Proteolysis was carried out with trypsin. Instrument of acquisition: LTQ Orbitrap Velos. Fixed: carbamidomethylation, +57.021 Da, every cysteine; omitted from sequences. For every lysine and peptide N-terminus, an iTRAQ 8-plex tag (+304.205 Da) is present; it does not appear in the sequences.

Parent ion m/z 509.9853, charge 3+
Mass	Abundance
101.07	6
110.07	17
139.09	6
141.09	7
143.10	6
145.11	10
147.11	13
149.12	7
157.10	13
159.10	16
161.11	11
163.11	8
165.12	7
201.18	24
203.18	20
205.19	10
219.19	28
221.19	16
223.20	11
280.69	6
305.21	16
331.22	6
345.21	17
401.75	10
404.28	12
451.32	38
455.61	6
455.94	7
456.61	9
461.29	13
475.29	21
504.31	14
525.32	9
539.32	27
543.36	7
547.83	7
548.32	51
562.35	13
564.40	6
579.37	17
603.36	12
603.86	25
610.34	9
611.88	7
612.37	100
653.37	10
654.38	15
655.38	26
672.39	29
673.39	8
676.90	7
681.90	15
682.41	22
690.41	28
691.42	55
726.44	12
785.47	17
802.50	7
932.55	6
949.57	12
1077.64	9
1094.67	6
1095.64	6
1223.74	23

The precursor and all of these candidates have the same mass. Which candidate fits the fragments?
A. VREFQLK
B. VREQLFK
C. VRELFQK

C - VRELFQK. Matched b and y ions stand at 7 for A, 6 for B and 12 for C.

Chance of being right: 99%
Fragment annotation: 101.07: imm(Q) | 280.69: b2++ | 305.21: cleaved tag | 345.21: b3++ | 401.75: b4++ | 404.28: b1 | 451.32: y1 | 475.29: b5++ | 504.31: p-NH3+++ | 539.32: b6++ | 543.36: b2-NH3 | 562.35: y2-NH3 | 579.37: y2 | 672.39: b3-NH3 | 726.44: y3 | 785.47: b4-NH3 | 802.50: b4 | 932.55: b5-NH3 | 949.57: b5 | 1077.64: b6